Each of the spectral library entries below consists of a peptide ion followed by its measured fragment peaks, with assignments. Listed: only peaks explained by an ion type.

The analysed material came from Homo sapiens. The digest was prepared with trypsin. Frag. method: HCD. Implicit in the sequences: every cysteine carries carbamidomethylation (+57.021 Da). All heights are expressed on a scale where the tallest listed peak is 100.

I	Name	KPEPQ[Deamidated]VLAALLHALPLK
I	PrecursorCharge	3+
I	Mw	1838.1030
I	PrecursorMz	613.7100
mz;RA [%];label
129.102;60;y1-H2O
130.087;31;y1-NH3
147.113;48;y1
183.149;11;internal LP-CO
199.108;16;internal PE-CO
211.144;11;internal LP
227.103;38;internal PE
322.188;16;internal LHA
326.171;12;internal PQ[Deamidated]V
339.718;56;y6++
357.249;80;y3
396.262;11;y7++
435.273;14;internal ALLH
452.807;12;y8++
470.337;15;y4
608.039;18;precursor-NH3+++
649.876;45;b12++
678.430;87;y6
680.352;52;b6
685.399;83;b13++
685.898;100;b13++ 13C
741.931;64;b14++
742.957;36;y14++
791.512;51;y7
793.446;29;b7
864.485;34;b8
904.590;30;y8
935.520;73;b9
1046.664;35;y10
1048.609;47;b10
1159.739;15;y11
1161.686;38;b11
$$$$
Posterior probability: 0.99

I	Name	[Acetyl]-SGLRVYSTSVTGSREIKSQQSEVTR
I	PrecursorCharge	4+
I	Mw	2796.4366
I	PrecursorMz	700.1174
mz;RA [%];label
101.071;19;imm Q
136.076;35;imm Y
171.112;8;internal GL
216.099;21;internal SQ
375.235;21;y3
488.253;23;b9-H2O++
504.280;23;y4
569.298;17;y15+++
588.321;8;y10++
591.309;67;y5
597.308;9;b11++
631.333;17;y17+++
693.699;8;b19+++
694.030;19;y19+++
695.612;57;precursor-H2O++++
695.863;100;precursor-NH3++++
696.110;92;precursor-NH3++++ 13C
718.387;18;b6
719.371;58;y6
736.384;8;b20+++
748.388;9;y20+++
794.407;16;y14-NH3++
802.919;29;y14++
803.421;40;y14++ 13C
811.914;17;b15++
812.409;19;b15++ 13C
844.930;23;y15-NH3++
847.421;9;y7
853.441;81;y15++
868.453;27;b16++
902.975;23;y16++
906.468;8;b8
932.495;41;b17++
934.459;18;y8
946.495;21;y17++
975.477;21;b9-H2O
993.498;32;b9
$$$$
Posterior probability: 0.99

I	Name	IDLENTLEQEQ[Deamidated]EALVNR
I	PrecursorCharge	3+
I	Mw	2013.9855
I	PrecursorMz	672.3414
mz;RA [%];label
175.120;18;y1
201.125;11;a2
215.140;8;internal TL
216.099;6;internal NT
229.120;22;b2
231.099;5;internal EQ[Deamidated]-CO
240.100;23;internal EQ-H2O
241.083;29;internal EQ[Deamidated]-H2O
243.136;13;internal LE
258.110;21;internal EQ
259.094;19;internal EQ[Deamidated]
272.137;14;y2-NH3
289.164;49;y2
342.205;13;b3
357.179;6;internal LEN
358.163;8;internal DLE
369.143;11;internal EQE-H2O
371.203;9;y3-NH3
387.153;10;internal EQE
388.233;93;y3
458.230;9;internal LENT
471.247;13;b4
501.318;76;y4
516.197;5;internal EQEQ[Deamidated]
535.272;16;y9-H2O++
572.356;100;y5
585.290;11;b5
668.329;25;b6-H2O
669.320;17;b6-NH3
683.393;8;y6-H2O
686.341;27;b6
701.399;83;y6
781.416;11;b7-H2O
782.404;15;b7-NH3
799.432;12;b7
812.438;9;y7-H2O
830.443;74;y7
910.454;6;b8-H2O
911.445;10;b8-NH3
928.473;9;b8
941.475;11;y8-H2O
959.486;42;y8
1039.509;6;b9-NH3
1056.532;6;b9
1069.533;5;y9-H2O
1070.523;10;y9-NH3
1087.544;17;y9
1185.574;5;b10
1198.587;5;y10-H2O
1216.588;12;y10
$$$$
Posterior probability: 0.99

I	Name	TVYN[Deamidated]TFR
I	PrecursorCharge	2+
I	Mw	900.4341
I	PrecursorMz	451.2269
mz;RA [%];label
120.081;4;imm F
136.076;10;imm Y
158.093;2;y1-NH3
173.129;97;a2
175.120;11;y1
183.114;1;b2-H2O
201.124;20;b2
279.098;1;internal YN[Deamidated]
305.162;3;y2-NH3
322.189;1;y2
380.145;1;internal YN[Deamidated]T
406.211;1;y3-NH3
423.237;29;y3
521.240;1;y4-NH3
538.264;15;y4
683.318;1;y5-H2O
684.303;2;y5-NH3
701.329;100;y5
800.404;1;y6
801.401;1;y6 13C
$$$$
Posterior probability: 0.99

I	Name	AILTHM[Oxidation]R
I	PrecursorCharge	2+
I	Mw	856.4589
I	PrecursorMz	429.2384
mz;RA [%];label
110.072;3;imm H
157.134;100;a2
175.119;10;y1
185.129;41;b2
248.635;3;y4-CH4SO++
258.156;3;y2-CH4SO
280.634;17;y4++
298.212;3;b3
305.178;11;y5-CH4SO++
322.154;4;y2
337.176;30;y5++
361.720;4;y6-CH4SO++
393.721;4;y6++
395.215;17;y3-CH4SO
397.241;4;precursor-CH4SO++
459.217;21;y3
496.264;60;y4-CH4SO
560.263;46;y4
609.349;99;y5-CH4SO
656.329;3;y5-NH3
673.347;59;y5
$$$$
Posterior probability: 0.99